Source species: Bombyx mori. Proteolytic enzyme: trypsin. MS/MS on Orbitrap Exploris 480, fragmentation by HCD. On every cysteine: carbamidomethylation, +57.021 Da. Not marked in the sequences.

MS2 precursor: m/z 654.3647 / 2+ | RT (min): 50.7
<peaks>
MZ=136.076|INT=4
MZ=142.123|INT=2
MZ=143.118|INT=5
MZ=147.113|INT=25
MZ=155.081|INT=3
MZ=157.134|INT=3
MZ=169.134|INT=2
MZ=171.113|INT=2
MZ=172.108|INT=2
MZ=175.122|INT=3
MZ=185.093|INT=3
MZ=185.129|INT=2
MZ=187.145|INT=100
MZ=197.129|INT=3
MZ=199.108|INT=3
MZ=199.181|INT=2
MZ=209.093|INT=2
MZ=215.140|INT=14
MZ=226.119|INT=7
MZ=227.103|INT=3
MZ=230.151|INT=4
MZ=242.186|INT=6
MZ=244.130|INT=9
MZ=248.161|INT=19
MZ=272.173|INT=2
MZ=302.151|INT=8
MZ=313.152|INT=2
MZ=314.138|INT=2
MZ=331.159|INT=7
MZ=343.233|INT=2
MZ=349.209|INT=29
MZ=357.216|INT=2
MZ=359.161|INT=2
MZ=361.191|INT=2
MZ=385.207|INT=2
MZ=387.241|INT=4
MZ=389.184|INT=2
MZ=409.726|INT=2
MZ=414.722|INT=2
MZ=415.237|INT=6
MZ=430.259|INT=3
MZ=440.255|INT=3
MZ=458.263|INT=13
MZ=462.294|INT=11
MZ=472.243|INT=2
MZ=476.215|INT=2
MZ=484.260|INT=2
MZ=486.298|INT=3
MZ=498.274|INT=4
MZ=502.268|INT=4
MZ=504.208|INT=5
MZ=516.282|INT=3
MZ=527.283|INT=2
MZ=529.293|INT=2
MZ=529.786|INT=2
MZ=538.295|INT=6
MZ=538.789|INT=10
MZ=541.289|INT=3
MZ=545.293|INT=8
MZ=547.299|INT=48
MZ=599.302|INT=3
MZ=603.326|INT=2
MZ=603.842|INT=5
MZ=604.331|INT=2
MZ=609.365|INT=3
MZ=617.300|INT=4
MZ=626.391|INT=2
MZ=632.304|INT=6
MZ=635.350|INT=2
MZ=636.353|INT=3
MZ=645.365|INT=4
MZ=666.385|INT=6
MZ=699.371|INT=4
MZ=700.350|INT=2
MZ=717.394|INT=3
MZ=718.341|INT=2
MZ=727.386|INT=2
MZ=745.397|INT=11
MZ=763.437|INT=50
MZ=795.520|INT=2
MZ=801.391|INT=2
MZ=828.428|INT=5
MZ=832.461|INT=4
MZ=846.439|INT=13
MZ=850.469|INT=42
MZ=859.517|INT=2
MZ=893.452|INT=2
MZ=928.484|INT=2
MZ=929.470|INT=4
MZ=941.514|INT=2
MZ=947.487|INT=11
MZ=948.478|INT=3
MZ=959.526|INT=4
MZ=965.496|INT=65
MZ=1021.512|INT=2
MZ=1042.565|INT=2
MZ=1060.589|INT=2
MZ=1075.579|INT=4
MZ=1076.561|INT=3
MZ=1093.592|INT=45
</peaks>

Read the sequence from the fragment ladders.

The precursor m/z of 654.3647 at charge 2+ translates to a neutral mass of 1306.715 Da.

y series, read from the C-terminus, starting from water plus a proton (19.018):
y1 147.113: +128.095 = K
y2 248.161: +101.048 = T
y3 349.209: +101.048 = T
y4 462.294: +113.085 = L/I
y5 609.365: +147.071 = F
y6 666.385: +57.020 = G
y7 763.437: +97.052 = P
y8 850.469: +87.032 = S
y9 965.496: +115.027 = D
y10 1093.592: +128.096 = K
Gap between the last y ion and the whole peptide (MH+): 214.13 = a gap (could be L/I + T, in either order)

b-ion series, N-terminus onward, starting at 1.007 (a proton):
b2 215.140: +214.133 = a gap (could be L/I + T, in either order)
b3 343.233: +128.093 = K
b4 458.263: +115.030 = D
b5 545.293: +87.030 = S
b7 699.371: +154.078 = a gap (could be G + P, in either order)
b8 846.439: +147.068 = F
b9 959.526: +113.087 = L/I
The gap from the last b ion to the whole peptide (MH+, less water) is 330.19, which corresponds to a stretch of undetermined residues

Result: <214.133>KDSPGFLTTK, incomplete where a mass is shown. L = Leu or Ile.

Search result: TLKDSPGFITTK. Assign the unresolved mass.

Gap 214.133 -> TL (214.132)
Its calculated mass is 1306.713 Da, and the precursor gives 1306.715.

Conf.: secure
Peak assignments: y1 (147.113), int PG (155.081), int SP (185.093), a2 (187.145), b2-H2O (197.129), b2 (215.140), y2-H2O (230.151), int LK (242.186), int KD (244.130), y2 (248.161), int PGF (302.151), int KDS-H2O (313.152), int KDS (331.159), b3 (343.233), y3 (349.209), int LKD (357.216), int SPGF (389.184), b8-H2O(2+) (414.722), int PGFI (415.237), b4-H2O (440.255), b4 (458.263), y4 (462.294), int PGFIT (516.282), b5-H2O (527.283), y10-H2O(2+) (538.295), y10-NH3(2+) (538.789), b5 (545.293), y10(2+) (547.299), y11(2+) (603.842), y5 (609.365), p-H2O(2+) (645.365), y6 (666.385), b7 (699.371), y7 (763.437), b8-H2O (828.428), y8-H2O (832.461), b8 (846.439), y8 (850.469), b9-H2O (941.514), y9-H2O (947.487), y9-NH3 (948.478), b9 (959.526), y9 (965.496), b10-H2O (1042.565), y10-H2O (1075.579), y10-NH3 (1076.561), y10 (1093.592)